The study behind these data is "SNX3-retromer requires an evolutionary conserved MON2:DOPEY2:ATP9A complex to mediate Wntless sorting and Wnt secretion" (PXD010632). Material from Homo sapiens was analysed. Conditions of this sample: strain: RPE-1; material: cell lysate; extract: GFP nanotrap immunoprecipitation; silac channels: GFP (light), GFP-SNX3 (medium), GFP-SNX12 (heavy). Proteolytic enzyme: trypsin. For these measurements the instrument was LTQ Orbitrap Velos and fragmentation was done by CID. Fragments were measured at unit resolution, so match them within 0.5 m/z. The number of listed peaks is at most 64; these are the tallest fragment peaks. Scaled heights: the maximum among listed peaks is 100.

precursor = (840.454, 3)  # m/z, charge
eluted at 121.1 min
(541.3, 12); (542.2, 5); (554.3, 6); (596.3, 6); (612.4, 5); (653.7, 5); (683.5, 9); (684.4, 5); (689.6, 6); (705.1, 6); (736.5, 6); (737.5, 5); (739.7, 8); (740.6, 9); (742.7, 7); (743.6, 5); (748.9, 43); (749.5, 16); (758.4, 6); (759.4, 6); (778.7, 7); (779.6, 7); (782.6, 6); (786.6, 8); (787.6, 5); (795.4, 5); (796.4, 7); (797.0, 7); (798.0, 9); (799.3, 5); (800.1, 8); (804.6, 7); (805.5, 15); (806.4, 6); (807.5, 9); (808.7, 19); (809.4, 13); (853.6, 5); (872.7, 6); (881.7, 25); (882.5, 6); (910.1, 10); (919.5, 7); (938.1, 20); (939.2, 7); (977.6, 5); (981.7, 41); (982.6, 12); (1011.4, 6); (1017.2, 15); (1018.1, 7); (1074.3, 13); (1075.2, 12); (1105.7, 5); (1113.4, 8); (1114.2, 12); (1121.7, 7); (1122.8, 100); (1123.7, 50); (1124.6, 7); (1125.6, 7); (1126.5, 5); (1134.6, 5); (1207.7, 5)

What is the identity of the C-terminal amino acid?
Lysine (K)

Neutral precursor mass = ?
Subtract 1.00728 from the m/z and multiply the result by 3: 2518.340 Da.

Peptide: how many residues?
Its length is 24 residues.

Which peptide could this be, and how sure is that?
QFPNASLIGLTATATNHVLTDAQK(+8)
Certainty: 99%

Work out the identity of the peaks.
1122.8 y22++
748.9 y22+++
981.7 y19++
881.7 y17++
938.1 y18++
1017.2 y20++ or b20-H2O++
1074.3 y21++
541.3 b5-NH3+
910.1 b18-H2O++
683.5 y6+
798.0 y23+++
739.7 y14++
919.5 y8+
758.4 b7+
689.6 y13++
782.6 y7+
1134.6 y10+
542.2 b5-NH3+ M+1

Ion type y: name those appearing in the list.
y6, y7, y8, y10, y13, y14, y17, y18, y19, y21, y22 and y23.

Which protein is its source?
ATP-dependent DNA helicase Q1 (RECQL, P46063), residues 244 to 267.